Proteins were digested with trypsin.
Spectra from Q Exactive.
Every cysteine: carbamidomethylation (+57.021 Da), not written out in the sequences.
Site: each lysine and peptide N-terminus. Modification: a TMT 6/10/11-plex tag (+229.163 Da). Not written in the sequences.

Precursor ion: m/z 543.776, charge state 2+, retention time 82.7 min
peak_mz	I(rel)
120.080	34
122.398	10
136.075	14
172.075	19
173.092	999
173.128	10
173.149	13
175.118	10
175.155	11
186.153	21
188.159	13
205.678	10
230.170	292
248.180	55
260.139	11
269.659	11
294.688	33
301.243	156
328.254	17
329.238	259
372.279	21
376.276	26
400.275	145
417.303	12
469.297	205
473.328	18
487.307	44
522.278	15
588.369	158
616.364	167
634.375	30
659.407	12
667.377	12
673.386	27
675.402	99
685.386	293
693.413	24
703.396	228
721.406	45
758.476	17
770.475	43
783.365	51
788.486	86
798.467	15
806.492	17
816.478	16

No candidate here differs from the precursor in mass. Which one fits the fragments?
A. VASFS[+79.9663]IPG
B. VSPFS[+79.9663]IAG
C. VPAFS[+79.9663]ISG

Chosen: A (VASFS[+79.9663]IPG). For the b and y ions, the match counts are 5 for A, 1 for B and 1 for C.

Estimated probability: 85%
Other contenders: VAS[+79.9663]FSIPG (prob. 10%)
Labelled peaks (top candidate): 120.080 F immonium, 173.092 y2, 230.170 whole tag, 301.243 a1, 329.238 b1, 372.279 a2, 400.275 b2, 469.297 b3-H2O, 487.307 b3, 616.364 b4-H2O, 634.375 b4, 703.396 b5-H3PO4, 783.365 b5-H2O, 816.478 b6-H3PO4